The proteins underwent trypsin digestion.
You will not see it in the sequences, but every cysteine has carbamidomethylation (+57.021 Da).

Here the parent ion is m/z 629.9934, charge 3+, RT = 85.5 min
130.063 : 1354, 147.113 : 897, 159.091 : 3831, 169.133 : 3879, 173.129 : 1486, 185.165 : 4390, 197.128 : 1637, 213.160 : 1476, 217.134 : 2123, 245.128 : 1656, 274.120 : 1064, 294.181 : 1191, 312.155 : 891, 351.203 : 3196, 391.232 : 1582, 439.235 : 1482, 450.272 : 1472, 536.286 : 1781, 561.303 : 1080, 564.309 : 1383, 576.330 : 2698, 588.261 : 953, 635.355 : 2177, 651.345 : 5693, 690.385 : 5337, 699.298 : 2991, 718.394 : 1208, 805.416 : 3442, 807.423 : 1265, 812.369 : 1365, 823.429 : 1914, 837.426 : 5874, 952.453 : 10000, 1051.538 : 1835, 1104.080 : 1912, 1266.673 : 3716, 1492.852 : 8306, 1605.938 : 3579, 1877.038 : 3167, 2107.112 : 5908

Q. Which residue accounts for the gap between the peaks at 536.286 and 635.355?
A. The observed gap, 99.069, agrees with the residue mass of valine (V), 99.068.

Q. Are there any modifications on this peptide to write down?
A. No reportable modification.

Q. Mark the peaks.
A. 147.113: y1; 159.091: Imm-W; 169.133: internal-PV-CO; 197.128: internal-PV; 217.134: a2; 245.128: b2; 274.120: internal-WS; 294.181: y2; 351.203: y3; 391.232: internal-PPPV; 439.235: b4; 450.272: y4; 536.286: b5; 564.309: y5; 635.355: b6; 651.345: y6; 718.394: b7-H2O; 823.429: b8; 837.426: y7; 952.453: y8; 1051.538: b10

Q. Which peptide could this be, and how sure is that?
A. {"FPPPPVTSIDWSNVGFK": "95%"}

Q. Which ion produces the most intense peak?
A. Peak at m/z 952.453, assigned y8: the last 8 residues (DWSNVGFK), charge 1+.

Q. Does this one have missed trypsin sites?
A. No.

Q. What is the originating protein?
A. Branched-chain amino acid aminotransferase (SMACR_01473, A0A8S8ZVB6), residues 4 to 20.